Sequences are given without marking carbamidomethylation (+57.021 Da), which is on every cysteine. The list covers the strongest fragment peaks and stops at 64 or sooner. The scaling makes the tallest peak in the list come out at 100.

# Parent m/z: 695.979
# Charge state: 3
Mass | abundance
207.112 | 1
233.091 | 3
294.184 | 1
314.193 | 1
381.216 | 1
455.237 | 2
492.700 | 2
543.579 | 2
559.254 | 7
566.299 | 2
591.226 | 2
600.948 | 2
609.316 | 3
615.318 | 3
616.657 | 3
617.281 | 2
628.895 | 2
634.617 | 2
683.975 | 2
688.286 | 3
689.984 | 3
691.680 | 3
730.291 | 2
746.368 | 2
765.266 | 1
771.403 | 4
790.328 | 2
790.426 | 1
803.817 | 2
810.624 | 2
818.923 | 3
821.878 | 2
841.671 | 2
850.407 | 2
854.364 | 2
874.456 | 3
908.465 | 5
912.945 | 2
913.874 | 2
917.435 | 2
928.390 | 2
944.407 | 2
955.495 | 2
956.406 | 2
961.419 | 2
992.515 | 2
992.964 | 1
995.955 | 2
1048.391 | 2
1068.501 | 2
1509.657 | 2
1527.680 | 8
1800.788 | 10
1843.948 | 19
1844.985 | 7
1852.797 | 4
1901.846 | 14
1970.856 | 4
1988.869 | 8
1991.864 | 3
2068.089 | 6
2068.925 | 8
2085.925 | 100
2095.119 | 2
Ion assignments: 381.216 [y3 +FSK], 771.403 [y7], 908.465 [y8 +H], 1068.501 [y9 +C], 1527.680 [y13], 1800.788 [y15 +CI], 1901.846 [y16 +T], 634.617 [y16^3], 1988.869 [y17 +S], 559.254 [b5], 688.286 [b6 +E], 730.291 [b13^2], 803.817 [b14^2 +F], 1852.797 [b16 +VF], 1509.657 [y13-18], 1970.856 [y17-18], 961.419 [b17-18^2], 689.984 [precursor-18^3], 2085.925 [precursor]
Match: PSTCIEGCLCHSGFVFSK
Confidence: 0.99
Modifications: only the fixed ones; Monoisotopic mass: 2084.9118 Da; Share of listed intensity explained: 60%; Stretches of unproven order: C4-I5, G7-L9, S12-G13, S17-K18

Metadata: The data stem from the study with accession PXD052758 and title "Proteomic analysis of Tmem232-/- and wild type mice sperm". Organism(s): Mus musculus. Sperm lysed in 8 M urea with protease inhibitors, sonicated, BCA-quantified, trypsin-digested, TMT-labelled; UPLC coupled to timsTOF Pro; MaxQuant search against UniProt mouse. Recorded for this sample: material: sperm from caudal epididymis; time: 8 weeks old; multiplexed genotypes: Tmem232 knockout and wild type. The digestion used trypsin. Measurements were performed with timsTOF Pro as the instrument. Peaks come from MaxQuant's processed lists, in which most multiply charged fragments are given as 1+.